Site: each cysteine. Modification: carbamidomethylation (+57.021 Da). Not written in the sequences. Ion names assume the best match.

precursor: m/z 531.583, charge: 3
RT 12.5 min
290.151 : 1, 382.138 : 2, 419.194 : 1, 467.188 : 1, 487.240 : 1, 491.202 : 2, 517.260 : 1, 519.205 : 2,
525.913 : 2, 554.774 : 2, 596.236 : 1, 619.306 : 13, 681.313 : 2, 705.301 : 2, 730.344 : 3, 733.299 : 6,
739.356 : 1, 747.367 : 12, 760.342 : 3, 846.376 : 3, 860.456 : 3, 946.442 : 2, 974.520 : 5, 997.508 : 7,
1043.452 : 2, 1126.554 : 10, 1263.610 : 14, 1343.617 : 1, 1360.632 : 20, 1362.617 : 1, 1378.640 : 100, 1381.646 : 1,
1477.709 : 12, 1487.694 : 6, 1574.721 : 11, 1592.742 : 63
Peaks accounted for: y2 (290.151), internal N[Deamidated]HE (382.138), y3 (419.194), b4 (467.188), prec-NH3³⁺ (525.913), y9-H2O²⁺ (554.774), b5 (596.236), y5 (619.306), y11-NH3²⁺ (681.313), a6 (705.301), y6-NH3 (730.344), b6 (733.299), y12²⁺ (739.356), y6 (747.367), b7 (846.376), y7 (860.456), y8 (997.508), b9-H2O (1043.452), y9 (1126.554), y10 (1263.610), y11-H2O (1360.632), y11 (1378.640), y12 (1477.709), prec (1592.742)
Best match: DVN[Deamidated]HEHLQSIEDR
Estimated confidence: 95%
Bonds covered: 10 of 12; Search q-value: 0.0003

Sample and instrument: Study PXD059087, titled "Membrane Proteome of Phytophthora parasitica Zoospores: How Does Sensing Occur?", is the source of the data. Sample from Phytophthora nicotianae. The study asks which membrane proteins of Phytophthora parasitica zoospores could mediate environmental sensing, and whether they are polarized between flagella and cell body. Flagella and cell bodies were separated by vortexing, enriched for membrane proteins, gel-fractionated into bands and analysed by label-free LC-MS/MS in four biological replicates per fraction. For digestion, trypsin was used. The instrument was timsTOF Pro.